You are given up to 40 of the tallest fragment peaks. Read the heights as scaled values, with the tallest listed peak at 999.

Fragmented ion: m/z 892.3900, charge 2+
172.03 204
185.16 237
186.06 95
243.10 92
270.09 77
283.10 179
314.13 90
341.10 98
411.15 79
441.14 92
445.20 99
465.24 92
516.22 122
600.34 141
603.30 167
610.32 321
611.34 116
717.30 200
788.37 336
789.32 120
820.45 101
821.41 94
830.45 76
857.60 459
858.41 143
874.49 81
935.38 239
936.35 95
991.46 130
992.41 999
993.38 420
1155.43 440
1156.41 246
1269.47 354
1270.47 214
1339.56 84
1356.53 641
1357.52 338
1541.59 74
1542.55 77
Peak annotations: 172.03 b2, 185.16 y1, 243.10 b3, 283.10 b4-NH3, 314.13 y2, 411.15 b5-NH3, 445.20 y3, 516.22 y4, 603.30 y5, 717.30 y6, 788.37 y7, 789.32 y7 iso1, 935.38 y8, 936.35 y8 iso1, 992.41 y9, 993.38 y9 iso1, 1155.43 y10, 1156.41 y10 iso1, 1269.47 y11, 1270.47 y11 iso1, 1339.56 b14, 1356.53 y12, 1357.52 y12 iso1, 1541.59 y14, 1542.55 y14 iso1
Candidate peptides:
  GNAGQSNYGFANSAMER[Label:13C(6)15N(4)] 0.99
Molecular formula: C66[13C]6H108N20[15N]4O27S; Calculated monoisotopic mass: 1782.7619 Da; Bonds covered: 14 of 16; Species: Homo sapiens; Precursor neutral mass: 1782.765 Da; Order not fixed by the main ion series: G1-N2, G4-Q5

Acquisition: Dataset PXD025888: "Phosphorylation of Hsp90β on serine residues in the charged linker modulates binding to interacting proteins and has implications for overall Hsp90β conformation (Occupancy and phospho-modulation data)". Biological source: Homo sapiens. Instrument used: Orbitrap Fusion. The fragment scans are low resolution (about ±0.5 m/z).